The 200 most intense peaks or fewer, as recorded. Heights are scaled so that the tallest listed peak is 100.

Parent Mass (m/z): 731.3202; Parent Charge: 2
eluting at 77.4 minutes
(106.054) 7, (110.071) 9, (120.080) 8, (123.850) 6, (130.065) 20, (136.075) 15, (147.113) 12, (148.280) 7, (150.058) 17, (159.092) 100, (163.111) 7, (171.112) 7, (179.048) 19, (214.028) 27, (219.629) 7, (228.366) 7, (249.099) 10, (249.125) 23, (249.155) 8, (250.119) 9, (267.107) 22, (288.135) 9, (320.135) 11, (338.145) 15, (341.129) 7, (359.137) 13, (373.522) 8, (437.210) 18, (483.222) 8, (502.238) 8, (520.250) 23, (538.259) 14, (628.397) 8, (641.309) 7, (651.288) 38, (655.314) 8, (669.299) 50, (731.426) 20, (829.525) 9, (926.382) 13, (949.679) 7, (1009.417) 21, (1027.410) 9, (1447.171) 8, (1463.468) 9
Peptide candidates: {"EHAVTMPC(+57.02)TWVM": 0.99}
Modified residues: carbamidomethylation on C8 | Molecular formula: C63H96N16O18S3 | Intensity explained: 62% | Cleavages seen: 8 of 11 | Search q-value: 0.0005 | Stretches of unproven order: E1-H2, P7-C8, T9-W10
Peak identities:
110.071	immonium H
150.058	y1
159.092	immonium W
171.112	int. AV
249.099	b2-H2O
249.125	y2
267.107	b2
288.135	int. TW
320.135	b3-H2O
338.145	b3
341.129	int. PC(+57.02)T-H2O
359.137	int. PC(+57.02)T
437.210	b4
520.250	b5-H2O
538.259	b5
641.309	a6
651.288	b6-H2O
669.299	b6
926.382	b8
1009.417	b9-H2O

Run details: The study covers Bos taurus and Mus musculus. Sample conditions: material: retina serial section; section number: 3. Proteolytic enzyme: trypsin. The fragmentation method was HCD, and the measurements were made on Q Exactive HF.